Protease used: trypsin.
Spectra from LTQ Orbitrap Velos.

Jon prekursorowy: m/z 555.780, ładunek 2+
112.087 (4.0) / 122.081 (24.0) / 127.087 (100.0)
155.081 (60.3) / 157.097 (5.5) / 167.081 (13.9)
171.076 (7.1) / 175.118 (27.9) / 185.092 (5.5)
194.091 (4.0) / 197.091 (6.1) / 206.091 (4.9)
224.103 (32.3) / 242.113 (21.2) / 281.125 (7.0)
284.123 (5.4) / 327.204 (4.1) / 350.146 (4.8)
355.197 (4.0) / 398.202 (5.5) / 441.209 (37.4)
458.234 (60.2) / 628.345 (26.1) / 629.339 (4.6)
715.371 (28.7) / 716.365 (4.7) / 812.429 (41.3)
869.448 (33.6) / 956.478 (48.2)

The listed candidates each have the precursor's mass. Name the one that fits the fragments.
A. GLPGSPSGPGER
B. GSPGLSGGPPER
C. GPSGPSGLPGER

C
b and y ions matched to peaks: 2 for A, 4 for B and 9 for C.

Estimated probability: 99%
Identified fragments: immonium R-NH3 at 112.087 | a2 at 127.087 | b2 at 155.081 | int. PS-CO at 157.097 | int. PS-H2O at 167.081 | y1 at 175.118 | int. PS at 185.092 | b3-H2O at 224.103 | b3 at 242.113 | b4-H2O at 281.125 | int. PGE at 284.123 | int. PSGL at 355.197 | y8-NH3^2+ at 398.202 | y4-NH3 at 441.209 | y4 at 458.234 | y6 at 628.345 | y7 at 715.371 | y8 at 812.429 | y9 at 869.448 | y10 at 956.478